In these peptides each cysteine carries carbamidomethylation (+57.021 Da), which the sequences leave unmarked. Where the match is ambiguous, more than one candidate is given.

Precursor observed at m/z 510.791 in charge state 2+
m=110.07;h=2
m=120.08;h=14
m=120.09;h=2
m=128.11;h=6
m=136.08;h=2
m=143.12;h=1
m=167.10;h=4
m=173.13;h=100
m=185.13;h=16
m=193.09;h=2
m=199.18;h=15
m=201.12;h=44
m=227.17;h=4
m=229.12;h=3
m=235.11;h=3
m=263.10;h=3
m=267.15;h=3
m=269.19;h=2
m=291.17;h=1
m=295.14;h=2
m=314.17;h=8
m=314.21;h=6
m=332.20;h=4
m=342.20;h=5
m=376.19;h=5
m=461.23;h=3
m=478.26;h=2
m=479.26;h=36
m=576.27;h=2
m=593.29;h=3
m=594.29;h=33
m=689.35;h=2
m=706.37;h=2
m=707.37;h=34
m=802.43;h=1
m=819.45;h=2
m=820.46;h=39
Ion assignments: y1 +R[Label:13C(6)15N(4)] (185.13), y2 +F (332.20), y3 +F (479.26), y4 +D (594.29), y5 +I (707.37), y6 +L (820.46), b2 +SL (201.12), b3 +L (314.21), a2 (173.13), LL-28 internal (199.18), LL internal (227.17), ID internal (229.12), DF-28 internal (235.11), DF internal (263.10), FF-28 internal (267.15), FF internal (295.14), LID internal (342.20), IDF internal (376.19), immonium F (120.08)
Interpretation: SLLIDFFR[Label:13C(6)15N(4)]
Probability: 99%
Molecular formula: C43[13C]6H75N7[15N]4O12 | Explained intensity: 88% | Residues whose order the peaks leave open: S1-L2

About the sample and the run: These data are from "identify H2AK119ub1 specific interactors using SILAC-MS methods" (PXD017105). Origin (species): Homo sapiens. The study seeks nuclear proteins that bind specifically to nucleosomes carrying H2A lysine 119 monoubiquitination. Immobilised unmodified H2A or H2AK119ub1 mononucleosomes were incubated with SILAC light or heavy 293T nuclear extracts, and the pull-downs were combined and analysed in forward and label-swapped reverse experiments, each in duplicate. Recorded for this sample: strain: HEK293T; material: nuclear extract pull-down; extract: mononucleosome pull-down, in-gel digest; bait: H2AK119ub1 mononucleosome and unmodified H2A mononucleosome mixed. The sample was digested using trypsin. Fragmentation was carried out by HCD, with Q Exactive as the instrument.